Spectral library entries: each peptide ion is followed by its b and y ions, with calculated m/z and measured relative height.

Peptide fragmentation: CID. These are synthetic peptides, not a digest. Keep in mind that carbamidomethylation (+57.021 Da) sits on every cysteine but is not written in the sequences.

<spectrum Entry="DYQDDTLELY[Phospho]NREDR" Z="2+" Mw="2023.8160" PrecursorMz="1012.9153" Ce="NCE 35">
<mz_values>290.146 407.156 419.188 522.183 523.227 575.290 637.210 644.290 689.333 694.814 738.258 752.327 803.825 809.841 851.342 868.346 873.870 925.859 932.362 955.402 980.384 1045.446 1093.468 1174.489 1287.573 1336.498 1388.621 1450.541 1503.648 1606.642 1735.685 1850.712</mz_values>
<intensity_values>2 1 1 4 5 2 2 2 5 40 5 28 1 8 4 2 2 3 27 100 12 13 4 10 3 2 9 1 1 1 8 12</intensity_values>
<ann>"y2" "b3" "y3" "b4" "y7++" "y4" "b5" "y9++" "y5" "y10++" "b6" "y11++" "b12++" "y12++" "b7" "b13++" "y13++" "b14++" "y6" "y14++" "b8" "y7" "b9" "y8" "y9" "b10" "y10" "b11" "y11" "b12" "b13" "b14"</ann>
</spectrum>

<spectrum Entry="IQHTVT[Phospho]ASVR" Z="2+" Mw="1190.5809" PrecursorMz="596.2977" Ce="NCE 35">
<mz_values>175.119 242.150 274.187 361.219 379.209 380.673 432.257 459.708 475.726 480.257 509.242 539.756 579.325 613.271 712.339 760.339 813.387 831.376 918.408 950.445 1017.477</mz_values>
<intensity_values>3 14 4 16 18 3 30 1 100 14 2 7 31 6 7 2 20 6 4 34 3</intensity_values>
<ann>"y1" "b2" "y2" "y3" "b3" "b6++" "y4" "b8++" "y8++" "b4" "b9++" "y9++" "b5" "y5" "y6" "b6" "y7" "b7" "b8" "y8" "b9"</ann>
</spectrum>

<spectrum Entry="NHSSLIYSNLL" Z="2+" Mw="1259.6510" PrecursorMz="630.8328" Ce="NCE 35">
<mz_values>245.186 408.206 446.261 508.743 539.257 565.285 609.324 652.341 722.408 815.405 902.437 1016.480 1129.564</mz_values>
<intensity_values>3 2 4 11 4 100 16 22 2 13 3 13 2</intensity_values>
<ann>"y2" "b7++" "y4" "b9++" "b5" "b10++" "y5" "b6" "y6" "b7" "b8" "b9" "b10"</ann>
</spectrum>

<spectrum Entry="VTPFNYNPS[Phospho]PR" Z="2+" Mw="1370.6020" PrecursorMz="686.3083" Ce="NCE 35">
<mz_values>272.172 439.170 445.245 536.223 537.724 559.287 586.250 636.774 650.266 722.351 813.329 836.394 927.372 1171.493</mz_values>
<intensity_values>4 2 1 9 20 1 100 85 12 2 3 4 3 4</intensity_values>
<ann>"y2" "y3" "b4" "y4" "y8++" "b5" "y9++" "y10++" "y5" "b6" "y6" "b7" "y7" "y9"</ann>
</spectrum>

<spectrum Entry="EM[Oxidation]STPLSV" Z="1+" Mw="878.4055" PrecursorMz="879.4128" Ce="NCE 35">
<mz_values>277.085 318.202 364.117 415.255 465.165 516.303 562.218 603.335 675.302 762.334</mz_values>
<intensity_values>2 1 2 100 13 9 1 7 32 32</intensity_values>
<ann>"b2" "y3" "b3" "y4" "b4" "y5" "b5" "y6" "b6" "b7"</ann>
</spectrum>

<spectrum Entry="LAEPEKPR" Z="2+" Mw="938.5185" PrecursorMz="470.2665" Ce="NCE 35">
<mz_values>185.128 272.172 314.171 378.206 400.267 413.725 529.309 540.266 626.362 755.405 826.442</mz_values>
<intensity_values>23 9 41 13 10 22 3 3 100 14 2</intensity_values>
<ann>"b2" "y2" "b3" "y6++" "y3" "y7++" "y4" "b5" "y5" "y6" "y7"</ann>
</spectrum>